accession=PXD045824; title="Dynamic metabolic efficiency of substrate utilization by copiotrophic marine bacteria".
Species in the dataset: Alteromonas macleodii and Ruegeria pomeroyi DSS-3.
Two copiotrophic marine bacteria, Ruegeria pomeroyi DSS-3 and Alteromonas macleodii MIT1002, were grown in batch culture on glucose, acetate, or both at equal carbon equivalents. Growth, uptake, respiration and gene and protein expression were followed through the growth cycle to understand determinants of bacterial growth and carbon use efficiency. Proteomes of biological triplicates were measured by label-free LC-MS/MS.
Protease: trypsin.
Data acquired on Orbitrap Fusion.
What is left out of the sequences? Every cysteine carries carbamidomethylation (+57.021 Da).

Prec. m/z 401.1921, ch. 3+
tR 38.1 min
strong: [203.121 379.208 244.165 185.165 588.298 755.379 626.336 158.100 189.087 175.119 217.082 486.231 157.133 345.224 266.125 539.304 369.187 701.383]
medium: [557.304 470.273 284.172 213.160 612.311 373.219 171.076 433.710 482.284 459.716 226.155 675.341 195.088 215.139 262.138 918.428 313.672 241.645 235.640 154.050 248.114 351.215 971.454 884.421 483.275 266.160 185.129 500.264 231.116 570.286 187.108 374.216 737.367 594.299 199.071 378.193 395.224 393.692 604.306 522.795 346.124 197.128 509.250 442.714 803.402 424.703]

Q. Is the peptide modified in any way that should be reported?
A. No, none.

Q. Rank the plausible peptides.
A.
1. MVSEESGHGLR (firm)

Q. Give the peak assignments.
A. y1+ 175.12 | a2+ 203.12 | b2+ 231.12 | y4++ 241.65 | y6++ 313.67 | y3+ 345.22 | int SEE 346.12 | y7-H2O++ 369.19 | y7++ 378.19 | y8-H2O++ 433.71 | y8++ 442.71 | y4+ 482.28 | y9++ 486.23 | y5+ 539.30 | y6+ 626.34 | y7-H2O+ 737.37 | y7+ 755.38 | y8+ 884.42 | y9+ 971.45

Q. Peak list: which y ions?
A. y1, y3, y4, y5, y6, y7, y8 and y9.